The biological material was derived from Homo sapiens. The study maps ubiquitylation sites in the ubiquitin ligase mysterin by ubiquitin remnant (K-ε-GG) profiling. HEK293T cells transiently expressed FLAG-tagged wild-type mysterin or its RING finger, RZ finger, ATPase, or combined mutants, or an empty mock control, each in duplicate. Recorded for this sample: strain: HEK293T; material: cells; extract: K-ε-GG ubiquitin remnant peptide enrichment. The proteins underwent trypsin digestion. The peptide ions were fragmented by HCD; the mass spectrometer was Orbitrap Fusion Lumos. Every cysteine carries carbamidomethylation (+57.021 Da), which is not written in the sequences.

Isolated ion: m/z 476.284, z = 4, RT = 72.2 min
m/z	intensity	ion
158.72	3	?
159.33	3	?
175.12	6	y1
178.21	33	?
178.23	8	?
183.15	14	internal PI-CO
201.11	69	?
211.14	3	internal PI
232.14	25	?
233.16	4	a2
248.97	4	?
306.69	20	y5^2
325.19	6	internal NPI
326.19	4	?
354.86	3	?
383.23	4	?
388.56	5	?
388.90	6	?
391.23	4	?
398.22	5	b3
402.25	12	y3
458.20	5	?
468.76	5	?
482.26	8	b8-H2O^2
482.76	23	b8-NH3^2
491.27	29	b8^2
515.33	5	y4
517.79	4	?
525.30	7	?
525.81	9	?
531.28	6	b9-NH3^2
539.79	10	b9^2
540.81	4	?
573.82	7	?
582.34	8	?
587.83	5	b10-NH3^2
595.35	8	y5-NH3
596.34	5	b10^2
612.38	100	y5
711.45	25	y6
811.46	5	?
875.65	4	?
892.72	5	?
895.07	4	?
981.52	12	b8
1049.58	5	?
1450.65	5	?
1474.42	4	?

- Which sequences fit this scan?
  FLHGK(gg)LGNPIVPLNIR [0.99]